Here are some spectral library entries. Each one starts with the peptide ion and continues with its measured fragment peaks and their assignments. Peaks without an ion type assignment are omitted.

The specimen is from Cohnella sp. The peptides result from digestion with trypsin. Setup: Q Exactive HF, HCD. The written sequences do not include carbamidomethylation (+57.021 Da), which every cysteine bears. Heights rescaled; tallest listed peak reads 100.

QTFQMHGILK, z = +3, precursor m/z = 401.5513
101.071   17 a1;
104.054   13 imm(M);
110.072   36 imm(H);
120.081   100 imm(F);
129.102   48 y1-H2O;
130.086   37 y1-NH3;
147.113   52 y1;
213.088   8 b2-NH3;
260.199   15 y2;
284.187   8 y5++;
349.705   7 y6++;
395.545   30 prec-H2O+++;
405.223   47 y7-NH3++;
406.680   32 b7-H2O++;
413.736   8 y7++;
430.303   22 y4;
463.222   10 b8-H2O++;
567.362   16 y5;
698.397   18 y6
How sure: very strong